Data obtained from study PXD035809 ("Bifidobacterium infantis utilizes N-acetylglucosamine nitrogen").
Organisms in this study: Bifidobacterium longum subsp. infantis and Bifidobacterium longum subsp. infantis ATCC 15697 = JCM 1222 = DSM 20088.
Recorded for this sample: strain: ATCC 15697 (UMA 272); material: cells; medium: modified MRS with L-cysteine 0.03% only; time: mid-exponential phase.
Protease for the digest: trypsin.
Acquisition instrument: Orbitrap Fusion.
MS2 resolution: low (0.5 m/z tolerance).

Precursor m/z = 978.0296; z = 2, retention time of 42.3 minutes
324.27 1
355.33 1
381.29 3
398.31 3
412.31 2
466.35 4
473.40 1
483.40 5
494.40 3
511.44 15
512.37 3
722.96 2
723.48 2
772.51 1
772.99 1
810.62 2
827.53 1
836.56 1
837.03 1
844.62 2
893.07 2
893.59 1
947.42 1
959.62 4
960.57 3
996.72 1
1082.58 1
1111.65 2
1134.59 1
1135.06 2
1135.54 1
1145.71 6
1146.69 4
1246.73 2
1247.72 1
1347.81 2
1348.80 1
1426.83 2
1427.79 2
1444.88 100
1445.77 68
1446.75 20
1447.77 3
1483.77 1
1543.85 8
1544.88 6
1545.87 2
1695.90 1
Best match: LGLQVPTTWDELENVLK (very strong)
Modifications: none; Chemical formula: C89H143N21O28; Precursor error: +1.8 ppm; Intensity explained: 79%; Bonds covered: 7 of 16; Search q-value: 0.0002; Measured neutral mass: 1954.045 Da; Stretches of unproven order: L1-Q4, P6-T7, E11-E13, N14-K17
Peak identities: 473.40 is y4, 844.62 is y7 +ELE, 959.62 is y8 +D, 1145.71 is y9 +W, 1246.73 is y10 +T, 1444.88 is y12 +PT, 1543.85 is y13 +V, 412.31 is b4, 511.44 is b5 +V, 810.62 is b8 +PTT, 1111.65 is b10 +WD, 1426.83 is y12-H2O, 494.40 is b5-NH3, 483.40 is a5, 512.37 is b5 13C, 960.57 is y8 13C, 1146.69 is y9 13C, 1247.72 is y10 13C, 1445.77 is y12 13C, 1544.88 is y13 13C